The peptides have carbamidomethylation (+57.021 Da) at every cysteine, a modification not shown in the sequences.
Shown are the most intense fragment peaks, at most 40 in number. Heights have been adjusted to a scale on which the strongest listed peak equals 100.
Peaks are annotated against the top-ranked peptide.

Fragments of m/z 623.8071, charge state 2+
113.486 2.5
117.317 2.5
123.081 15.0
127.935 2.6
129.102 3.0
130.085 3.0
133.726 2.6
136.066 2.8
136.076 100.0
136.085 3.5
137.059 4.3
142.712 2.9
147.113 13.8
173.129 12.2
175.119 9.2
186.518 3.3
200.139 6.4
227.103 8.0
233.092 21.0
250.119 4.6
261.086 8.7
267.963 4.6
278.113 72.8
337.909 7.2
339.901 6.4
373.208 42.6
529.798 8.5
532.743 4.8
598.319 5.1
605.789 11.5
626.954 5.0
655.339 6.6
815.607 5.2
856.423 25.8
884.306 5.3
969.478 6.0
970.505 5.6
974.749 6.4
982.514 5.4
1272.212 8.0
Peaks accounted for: 147.11 (y1), 373.21 (y3), 598.32 (y6), 655.34 (y7), 856.42 (y9), 278.11 (b2), 129.10 (y1-H2O), 130.09 (y1-NH3), 261.09 (b2-NH3), 250.12 (a2), 227.10 (int PE), 136.08 (imm Y)
Hits: {"YNISNGGPAPEK": 0.99}
PTMs: none
Elemental formula: C54H83N15O19
Share of listed intensity explained: 62%
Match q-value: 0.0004
Protein match: phosphoglucomutase (alpha-D-glucose-1,6-bisphosphate-dependent) (Synpcc7942_0156, Q31RY1)
Protein positions: 127-138
Observed mass: 1245.600 Da
Residues whose order the peaks leave open: Y1-N2, S4-N5, G7-A9, P10-E11

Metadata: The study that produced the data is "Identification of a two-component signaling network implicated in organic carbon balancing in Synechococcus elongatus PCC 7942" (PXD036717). Organism(s): Synechococcus elongatus PCC 7942 = FACHB-805. Conditions of this sample: strain: PCC 7942; material: cells; genotype: sucrose export strain (CscB-SPS); extract: streptavidin-enriched biotinylated proteins; comparison: ManS-APEX2 bait versus parent strain without fusion. Digested with trypsin. Acquisition was done on Q Exactive. Fragment peaks have been charge-reduced to 1+ wherever their charge could be determined.